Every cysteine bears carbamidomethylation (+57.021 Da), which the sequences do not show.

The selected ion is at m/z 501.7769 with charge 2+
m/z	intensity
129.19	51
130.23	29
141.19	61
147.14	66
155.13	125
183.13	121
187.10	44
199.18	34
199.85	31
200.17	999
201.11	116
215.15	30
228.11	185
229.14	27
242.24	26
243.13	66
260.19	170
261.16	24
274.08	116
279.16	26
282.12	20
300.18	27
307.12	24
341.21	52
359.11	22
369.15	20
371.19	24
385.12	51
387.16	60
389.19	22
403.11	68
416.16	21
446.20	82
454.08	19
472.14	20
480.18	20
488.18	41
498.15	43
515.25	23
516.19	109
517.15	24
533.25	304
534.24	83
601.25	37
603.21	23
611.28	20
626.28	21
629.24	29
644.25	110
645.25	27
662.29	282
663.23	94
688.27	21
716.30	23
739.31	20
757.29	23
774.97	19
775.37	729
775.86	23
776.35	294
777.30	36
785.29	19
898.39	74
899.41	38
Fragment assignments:
| m/z | ion |
|---|---|
| 147.14 | y1 +K |
| 260.19 | y2 +L |
| 389.19 | y3 +E |
| 446.20 | y4 +G |
| 533.25 | y5 +S |
| 662.29 | y6 +E |
| 775.37 | y7 +I |
| 228.11 | b2 +NI |
| 341.21 | b3 +I |
| 242.24 | y2-H2O |
| 243.13 | y2-NH3 |
| 371.19 | y3-H2O |
| 515.25 | y5-H2O |
| 516.19 | y5-NH3 |
| 644.25 | y6-H2O |
| 757.29 | y7-H2O |
| 200.17 | a2 |
| 517.15 | y5-NH3 iso1 |
| 534.24 | y5 iso1 |
| 663.23 | y6 iso1 |
Possible peptides: {"NIIESGELK": "99%"}
Mods: none
Formula: C43H75N11O16
Theoretical neutral mass: 1001.5393 Da
Error: -0.1 ppm
Share of listed intensity explained: 63%
Cleavages seen: 7 of 8
Protein match: Transaldolase (tal, Q118F4)
Organism: Trichodesmium erythraeum
Neutral mass: 1001.539 Da

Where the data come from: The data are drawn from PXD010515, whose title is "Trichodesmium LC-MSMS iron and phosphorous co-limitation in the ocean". Species of origin: Trichodesmium erythraeum IMS101. Recorded for this sample: strain: IMS101. Proteins were cut into peptides with trypsin. For these measurements the instrument was Orbitrap Fusion. Expect fragment mass errors of up to 0.5 m/z.